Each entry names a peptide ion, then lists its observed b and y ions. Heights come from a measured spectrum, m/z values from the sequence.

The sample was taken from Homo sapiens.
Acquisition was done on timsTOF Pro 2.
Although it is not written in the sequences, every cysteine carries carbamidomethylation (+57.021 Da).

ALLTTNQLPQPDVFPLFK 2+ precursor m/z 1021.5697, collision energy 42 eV
294.181, 77 y2
298.213, 45 b3
399.260, 35 b4
407.265, 50 y3
504.318, 100 y4
614.351, 34 b6
651.386, 41 y5
742.409, 50 b7
855.493, 76 b8
962.535, 45 y8
1187.646, 40 y10
1300.730, 47 y11
1428.789, 17 y12
1538.821, 33 b14
1542.832, 20 y13
1643.879, 55 y14

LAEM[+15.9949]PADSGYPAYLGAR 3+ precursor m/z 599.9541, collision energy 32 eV
629.296, 92 b6
650.362, 26 y6
747.415, 70 y7
807.367, 100 y15^2
910.478, 45 y8
1051.440, 66 b10
1219.530, 46 b12

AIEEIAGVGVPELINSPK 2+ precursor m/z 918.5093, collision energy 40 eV
314.171, 60 b3
443.214, 100 b4
445.241, 74 y4
556.298, 49 b5
558.325, 36 y5
627.335, 32 b6
671.409, 33 y6
684.356, 30 b7
783.425, 43 b8
800.451, 25 y7
840.446, 15 b9
897.504, 50 y8
939.515, 29 b10
996.572, 46 y9
1053.594, 44 y10
1152.662, 38 y11
1209.684, 25 y12
1280.721, 39 y13
1393.805, 13 y14
1651.890, 16 y16

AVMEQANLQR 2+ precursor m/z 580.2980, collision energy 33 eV
302.153, 65 b3
416.262, 100 y3
530.305, 42 y4
559.254, 50 b5
601.342, 74 y5
729.400, 98 y6
858.443, 87 y7
989.483, 68 y8

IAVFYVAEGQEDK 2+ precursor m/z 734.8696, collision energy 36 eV
284.197, 87 b3
431.265, 36 b4
519.241, 40 y4
576.262, 93 y5
705.305, 57 y6
776.342, 100 y7
875.411, 53 y8
1038.474, 24 y9
1185.542, 22 y10
1284.611, 26 y11
1355.648, 28 y12

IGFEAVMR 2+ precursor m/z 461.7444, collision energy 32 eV
306.159, 12 y2
318.181, 27 b3
405.228, 31 y3
447.224, 24 b4
476.265, 39 y4
605.308, 70 y5
752.376, 50 y6
809.397, 100 y7

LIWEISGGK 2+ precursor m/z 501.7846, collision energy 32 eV
261.156, 41 y3
348.188, 100 y4
461.272, 36 y5
590.314, 48 y6
776.394, 7 y7
889.478, 48 y8

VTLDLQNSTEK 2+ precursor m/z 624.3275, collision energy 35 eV
464.235, 79 y4
578.278, 94 y5
819.421, 94 y7
934.448, 62 y8
1047.532, 77 y9
1148.579, 100 y10

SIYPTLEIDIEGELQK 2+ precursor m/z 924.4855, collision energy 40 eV
275.171, 100 y2
364.187, 63 b3
388.255, 39 y3
461.239, 36 b4
562.287, 28 b5
574.320, 47 y5
675.371, 50 b6
703.362, 55 y6
804.414, 40 b7
816.446, 7 y7
917.498, 49 b8
931.473, 7 y8
1032.525, 14 b9
1044.557, 66 y9
1173.600, 47 y10
1387.731, 17 y12
1484.784, 31 y13

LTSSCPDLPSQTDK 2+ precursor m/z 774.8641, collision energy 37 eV
675.331, 51 y6
788.415, 44 y7
874.398, 67 b8
903.442, 43 y8
1000.495, 100 y9
1160.525, 49 y10
1247.557, 43 y11
1334.589, 56 y12
1435.637, 33 y13

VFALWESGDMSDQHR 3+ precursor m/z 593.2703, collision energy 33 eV
247.144, 98 b2
312.178, 54 y2
318.181, 50 b3
387.172, 56 y6^2
431.265, 43 b4
440.236, 53 y3
516.712, 59 y9^2
555.263, 50 y4
581.233, 52 y10^2
617.345, 30 b5
642.295, 49 y5
674.273, 54 y11^2
730.815, 37 y12^2
746.387, 38 b6
766.333, 65 y13^2
773.336, 100 y6
888.363, 48 y7
945.384, 56 y8
1005.468, 23 b9
1032.416, 58 y9
1161.459, 42 y10
1347.538, 38 y11

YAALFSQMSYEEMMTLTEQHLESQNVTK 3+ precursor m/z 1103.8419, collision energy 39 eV
235.108, 100 b2
306.145, 49 b3
419.229, 39 b4
566.297, 27 b5
912.428, 36 b8
1156.033, 45 y19^2
1199.549, 28 y20^2
1265.069, 12 y21^2
1291.566, 34 b11
1446.148, 12 y24^2